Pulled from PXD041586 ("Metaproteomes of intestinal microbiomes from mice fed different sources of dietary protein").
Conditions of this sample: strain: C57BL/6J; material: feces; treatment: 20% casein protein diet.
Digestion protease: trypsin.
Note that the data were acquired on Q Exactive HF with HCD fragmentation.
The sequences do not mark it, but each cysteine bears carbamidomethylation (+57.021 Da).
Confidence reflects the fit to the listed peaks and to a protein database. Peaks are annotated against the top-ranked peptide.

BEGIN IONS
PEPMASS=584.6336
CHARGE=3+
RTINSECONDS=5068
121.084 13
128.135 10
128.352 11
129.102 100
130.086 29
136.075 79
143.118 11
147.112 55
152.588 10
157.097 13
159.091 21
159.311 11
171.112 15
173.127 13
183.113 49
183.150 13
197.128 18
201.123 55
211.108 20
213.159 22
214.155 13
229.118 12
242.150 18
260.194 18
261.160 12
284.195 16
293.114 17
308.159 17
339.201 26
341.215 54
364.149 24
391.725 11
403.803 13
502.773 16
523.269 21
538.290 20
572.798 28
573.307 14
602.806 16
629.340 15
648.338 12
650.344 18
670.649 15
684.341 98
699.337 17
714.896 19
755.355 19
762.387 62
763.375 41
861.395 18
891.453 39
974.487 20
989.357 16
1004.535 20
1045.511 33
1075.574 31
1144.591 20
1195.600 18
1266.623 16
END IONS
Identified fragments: 147.112: y1 +K, 260.194: y2 +L, 648.338: y5 +DSW, 891.453: y7 +KD, 1004.535: y8 +L, 502.773: y8^2, 1075.574: y9 +A, 538.290: y9^2, 602.806: y10^2 +E, 684.341: y11^2 +Y, 762.387: y13^2 +GV, 229.118: b2 +EV, 129.102: y1-H2O, 130.086: y1-NH3, 211.108: b2-H2O, 201.123: a2, 157.097: internal-VG, 293.114: internal-YE, 364.149: internal-YEA, 136.075: Y immonium, 159.091: W immonium
Interpretation: EVGVYEALKDDSWLK
ID confidence: high, 99%
Calculated monoisotopic mass: 1750.8778 Da
Measured neutral mass: 1750.879 Da
Residues the ladder does not order: E1-V2, G3-V4, K9-D10, D11-W13